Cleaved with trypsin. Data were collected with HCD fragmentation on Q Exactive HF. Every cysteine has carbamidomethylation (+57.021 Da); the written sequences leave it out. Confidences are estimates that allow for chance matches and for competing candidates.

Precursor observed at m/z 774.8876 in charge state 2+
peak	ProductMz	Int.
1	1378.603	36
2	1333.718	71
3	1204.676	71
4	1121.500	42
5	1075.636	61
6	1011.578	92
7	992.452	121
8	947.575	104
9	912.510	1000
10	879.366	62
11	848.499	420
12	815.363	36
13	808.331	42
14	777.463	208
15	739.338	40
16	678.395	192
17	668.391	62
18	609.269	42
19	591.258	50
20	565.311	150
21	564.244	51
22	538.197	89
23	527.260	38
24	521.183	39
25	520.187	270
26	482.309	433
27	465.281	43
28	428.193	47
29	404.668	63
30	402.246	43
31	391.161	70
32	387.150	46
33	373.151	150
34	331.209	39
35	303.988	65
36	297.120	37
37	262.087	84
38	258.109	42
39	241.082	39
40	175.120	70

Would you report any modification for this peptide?
Yes. Modification(s): oxidation on M4.

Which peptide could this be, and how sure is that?
EFNM(ox)VPFWPPIR - 99%

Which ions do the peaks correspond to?
y7	912.51
y4	482.31
b4-18	520.19
b3-18	373.15
y8	1011.58
b4	538.20
int. NM(ox)	262.09
b3	391.16
y1	175.12
y5	668.39
y4-17	465.28
Probable co-eluting peptide: QGQYSPM(ox)AIEEQVAVIYAGVR, charge 3, m/z 775.72; its peaks: y3 331.21, y4 402.25, b5 564.24, y5 565.31, y6 678.40, y7 777.46, b7 808.33, y8 848.50, b8 879.37, y9 947.58, b9 992.45, b10 1121.50, y11 1204.68, y12 1333.72, b12 1378.60